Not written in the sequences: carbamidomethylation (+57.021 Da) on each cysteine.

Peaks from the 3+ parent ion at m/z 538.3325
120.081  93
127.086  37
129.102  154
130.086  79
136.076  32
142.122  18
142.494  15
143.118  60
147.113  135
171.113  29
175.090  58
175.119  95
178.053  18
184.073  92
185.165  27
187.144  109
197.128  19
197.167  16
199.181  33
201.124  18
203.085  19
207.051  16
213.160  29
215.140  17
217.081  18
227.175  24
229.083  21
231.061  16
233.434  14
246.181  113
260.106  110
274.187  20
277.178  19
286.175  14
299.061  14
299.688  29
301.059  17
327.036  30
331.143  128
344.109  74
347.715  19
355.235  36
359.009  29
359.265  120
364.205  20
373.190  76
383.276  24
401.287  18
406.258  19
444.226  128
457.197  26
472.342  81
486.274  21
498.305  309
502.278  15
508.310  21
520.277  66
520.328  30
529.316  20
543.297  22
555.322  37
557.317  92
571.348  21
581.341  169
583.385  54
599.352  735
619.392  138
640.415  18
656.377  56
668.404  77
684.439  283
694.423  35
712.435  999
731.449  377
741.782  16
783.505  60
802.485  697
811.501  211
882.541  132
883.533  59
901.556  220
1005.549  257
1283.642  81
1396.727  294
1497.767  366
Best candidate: RLLDTLVAMQLLVK
How sure: 99%
Close rivals: none close
PTMs: none | Calculated mass: 1611.9746 Da | Mass error: +0.7 ppm | Backbone bonds with an ion: 9 of 13 | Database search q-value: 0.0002 | Neutral mass: 1611.976 Da | Order not shown by the fragments: R1-L3, M9-L11
Peak labels:
* 147.113 = y1
* 246.181 = y2
* 359.265 = y3
* 731.449 = y6
* 802.485 = y7
* 901.556 = y8
* 383.276 = b3
* 498.305 = b4
* 599.352 = b5
* 712.435 = b6
* 811.501 = b7
* 406.258 = b7^2
* 882.541 = b8
* 129.102 = y1-18
* 130.086 = y1-17
* 583.385 = y5-17
* 127.086 = b2-17^2
* 581.341 = b5-18
* 694.423 = b6-18
* 347.715 = b6-18^2
* 684.439 = a6
* 783.505 = a7
* 143.118 = internal-VA-28
* 171.113 = internal-VA
* 175.090 = internal-AM-28
* 185.165 = internal-LV-28
* 187.144 = internal-TL-28
* 197.128 = internal-TL-18
* 199.181 = internal-LL-28
* 203.085 = internal-AM
* 213.160 = internal-LV
* 215.140 = internal-TL
* 217.081 = internal-DT
* 227.175 = internal-LL
* 260.106 = internal-MQ
* 331.143 = internal-AMQ
* 355.235 = internal-QLL
* 373.190 = internal-MQL
* 444.226 = internal-AMQL
* 486.274 = internal-MQLL

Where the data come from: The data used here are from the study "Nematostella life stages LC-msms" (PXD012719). Sample origin: Nematostella vectensis. The protease here was trypsin. Recorded on Q Exactive. These are deconvoluted peaks, so an ion of higher charge, the precursor included, can appear at its 1+ m/z.